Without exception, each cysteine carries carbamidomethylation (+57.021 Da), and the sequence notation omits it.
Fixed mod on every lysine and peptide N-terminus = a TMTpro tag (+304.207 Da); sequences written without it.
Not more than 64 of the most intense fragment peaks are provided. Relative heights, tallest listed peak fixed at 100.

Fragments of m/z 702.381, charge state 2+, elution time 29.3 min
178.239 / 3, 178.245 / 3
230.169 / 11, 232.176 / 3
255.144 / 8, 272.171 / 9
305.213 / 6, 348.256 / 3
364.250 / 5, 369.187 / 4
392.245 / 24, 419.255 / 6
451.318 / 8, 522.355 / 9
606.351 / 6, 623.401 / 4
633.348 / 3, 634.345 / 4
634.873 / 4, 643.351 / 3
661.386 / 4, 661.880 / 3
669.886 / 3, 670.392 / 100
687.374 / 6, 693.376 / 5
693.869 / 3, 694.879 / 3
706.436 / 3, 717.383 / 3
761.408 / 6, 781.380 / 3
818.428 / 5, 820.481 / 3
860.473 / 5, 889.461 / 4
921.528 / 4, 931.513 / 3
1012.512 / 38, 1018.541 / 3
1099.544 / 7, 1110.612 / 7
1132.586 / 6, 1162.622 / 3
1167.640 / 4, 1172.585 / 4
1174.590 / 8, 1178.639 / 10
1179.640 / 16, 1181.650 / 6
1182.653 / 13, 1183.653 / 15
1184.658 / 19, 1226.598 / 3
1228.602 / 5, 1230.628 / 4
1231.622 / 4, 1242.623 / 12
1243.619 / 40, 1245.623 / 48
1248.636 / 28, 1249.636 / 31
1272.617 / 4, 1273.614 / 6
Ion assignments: 255.14 is y2-NH3 | 272.17 is y2 | 305.21 is tag ion | 364.25 is a1 | 369.19 is y3-NH3 | 392.25 is b1 | 633.35 is b4 | 643.35 is y6 | 693.38 is prec-H2O++ | 693.87 is prec-NH3++ | 761.41 is b5 | 860.47 is b6 | 931.51 is b7 | 1012.51 is y10 | 1018.54 is b8 | 1132.59 is b9
Match: SPGSQVASNPR [almost certain]
Theoretical neutral mass: 1402.7489 Da; Bonds covered: 7 of 10; From protein: 5'-3' exoribonuclease 2 (XRN2, Q9H0D6); Protein positions: 448-458

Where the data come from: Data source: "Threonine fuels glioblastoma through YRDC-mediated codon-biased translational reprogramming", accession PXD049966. Taxon: Homo sapiens. The sample: strain: GSC456; material: glioblastoma stem cells; health: glioblastoma; fraction: 04. Peptides were generated by digestion with trypsin. MS2 spectra: HCD, acquired on Orbitrap Fusion Lumos.